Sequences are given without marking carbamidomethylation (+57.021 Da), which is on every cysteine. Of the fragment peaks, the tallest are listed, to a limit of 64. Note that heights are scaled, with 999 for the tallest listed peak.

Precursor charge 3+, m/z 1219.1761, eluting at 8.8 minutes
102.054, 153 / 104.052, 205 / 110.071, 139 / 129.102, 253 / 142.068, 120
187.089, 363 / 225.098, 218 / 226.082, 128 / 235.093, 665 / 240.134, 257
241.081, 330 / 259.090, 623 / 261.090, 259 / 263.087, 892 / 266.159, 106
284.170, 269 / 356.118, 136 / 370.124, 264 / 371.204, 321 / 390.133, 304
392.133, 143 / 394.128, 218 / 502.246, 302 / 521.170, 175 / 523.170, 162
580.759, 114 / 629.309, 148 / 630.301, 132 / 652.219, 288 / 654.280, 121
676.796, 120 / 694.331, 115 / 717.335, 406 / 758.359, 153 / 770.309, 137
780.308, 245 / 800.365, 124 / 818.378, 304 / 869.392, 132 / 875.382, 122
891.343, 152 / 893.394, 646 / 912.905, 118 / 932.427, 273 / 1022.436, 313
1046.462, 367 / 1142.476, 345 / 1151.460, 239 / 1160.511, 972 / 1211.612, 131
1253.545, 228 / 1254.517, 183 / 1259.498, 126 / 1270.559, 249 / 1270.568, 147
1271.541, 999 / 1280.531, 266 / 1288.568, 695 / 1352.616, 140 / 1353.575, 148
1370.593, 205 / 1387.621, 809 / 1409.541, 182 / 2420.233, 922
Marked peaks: y(11)-NH3+ at 1271.541, y(10)+ at 1160.511, b(2)+ at 263.087, y(12)+ at 1387.621, y(11)+ at 1288.568, a(2)+ at 235.093, b(7)+ at 893.394, int(EE) at 259.090, y(6)+ at 717.335, y(9)+ at 1046.462, int(EE-H2O) at 241.081, y(3)+ at 371.204, b(8)+ at 1022.436, int(MEE) at 390.133, y(7)+ at 818.378, y(4)+ at 502.246, b(5)+ at 652.219, y(8)+ at 932.427, y(2)+ at 284.170, b(10)+ at 1280.531, int(ME) at 261.090, y(1)-H2O+ at 129.102, y(11)-H2O+ at 1270.559, b(6)+ at 780.308, b(9)+ at 1151.460, b(3)+ at 394.128, int(SH) at 225.098, imm. M at 104.052, y(12)-NH3+ at 1370.593, b(11)+ at 1409.541, int(MMEE) at 521.170, b(4)+ at 523.170, imm. E at 102.054, int(MME) at 392.133, imm. H at 110.071, y(5)+ at 630.301, y(7)-H2O+ at 800.365, b(7)-H2O+ at 875.382, y(12)++ at 694.331, y(10)++ at 580.759, y(2)-H2O+ at 266.159
Ranking: {"MMMEEKIEEEEEEENGDSVVQNNNTSQMSHK": 0.99}
Modified residues: none | Chemical formula: C144H231N41O62S4 | Intensity explained: 75% | Neutral mass: 3654.506 Da

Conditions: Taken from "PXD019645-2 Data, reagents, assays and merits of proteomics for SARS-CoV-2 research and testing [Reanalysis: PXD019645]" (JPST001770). Digested with trypsin. Instrument | Orbitrap Fusion Lumos.